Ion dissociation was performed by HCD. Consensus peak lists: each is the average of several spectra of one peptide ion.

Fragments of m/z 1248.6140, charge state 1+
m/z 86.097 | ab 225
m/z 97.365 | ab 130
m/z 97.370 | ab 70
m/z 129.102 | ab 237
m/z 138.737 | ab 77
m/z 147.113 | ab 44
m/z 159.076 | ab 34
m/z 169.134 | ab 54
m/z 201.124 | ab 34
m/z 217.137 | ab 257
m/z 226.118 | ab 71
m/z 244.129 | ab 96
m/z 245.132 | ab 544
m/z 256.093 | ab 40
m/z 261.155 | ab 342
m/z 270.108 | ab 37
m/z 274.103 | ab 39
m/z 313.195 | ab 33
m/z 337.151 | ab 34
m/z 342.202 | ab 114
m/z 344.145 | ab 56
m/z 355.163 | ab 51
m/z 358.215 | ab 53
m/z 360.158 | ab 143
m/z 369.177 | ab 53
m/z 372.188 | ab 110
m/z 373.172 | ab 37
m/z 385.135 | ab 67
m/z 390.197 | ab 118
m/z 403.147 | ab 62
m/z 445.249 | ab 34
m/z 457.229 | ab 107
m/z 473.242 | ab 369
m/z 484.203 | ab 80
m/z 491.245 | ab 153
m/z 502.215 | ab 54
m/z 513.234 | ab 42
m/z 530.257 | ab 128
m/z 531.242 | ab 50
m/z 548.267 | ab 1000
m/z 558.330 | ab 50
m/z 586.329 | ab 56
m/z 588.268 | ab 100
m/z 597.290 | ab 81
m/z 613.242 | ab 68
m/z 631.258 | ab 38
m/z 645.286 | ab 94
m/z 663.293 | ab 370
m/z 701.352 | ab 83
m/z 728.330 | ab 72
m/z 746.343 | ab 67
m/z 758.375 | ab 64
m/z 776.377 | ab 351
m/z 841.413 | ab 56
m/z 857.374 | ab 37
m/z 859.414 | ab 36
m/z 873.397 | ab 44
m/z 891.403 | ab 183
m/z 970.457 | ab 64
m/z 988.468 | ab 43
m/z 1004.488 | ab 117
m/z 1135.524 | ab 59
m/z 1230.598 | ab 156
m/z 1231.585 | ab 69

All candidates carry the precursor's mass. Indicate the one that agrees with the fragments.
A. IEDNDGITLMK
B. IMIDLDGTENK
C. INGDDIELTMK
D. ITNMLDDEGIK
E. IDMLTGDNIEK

Choice B, IMIDLDGTENK. Count of matched b and y ions: 2 for A, 18 for B, 2 for C, 2 for D and 6 for E.

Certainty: very high, 99%
Fragment matches: 86.097 is Imm-L/I | 129.102 is y1-H2O+ | 147.113 is y1+ | 159.076 is GT internal | 217.137 is a2+ | 245.132 is b2+ | 256.093 is DGT-H2O internal | 261.155 is y2+ | 274.103 is DGT internal | 342.202 is IDL internal | 344.145 is DLD internal | 358.215 is b3+ | 360.158 is MID internal | 372.188 is y3-H2O+ | 390.197 is y3+ | 403.147 is DGTE internal | 445.249 is a4+ | 457.229 is IDLD internal | 473.242 is b4+ | 491.245 is y4+ | 530.257 is y5-H2O+ | 531.242 is y5-NH3+ | 548.267 is y5+ | 558.330 is a5+ | 586.329 is b5+ | 645.286 is y6-H2O+ | 663.293 is y6+ | 701.352 is b6+ | 758.375 is b7+ | 776.377 is y7+ | 841.413 is b8-H2O+ | 859.414 is b8+ | 873.397 is y8-H2O+ | 891.403 is y8+ | 970.457 is b9-H2O+ | 988.468 is b9+ | 1004.488 is y9+ | 1135.524 is y10+ | 1230.598 is prec-H2O+ | 1231.585 is prec-NH3+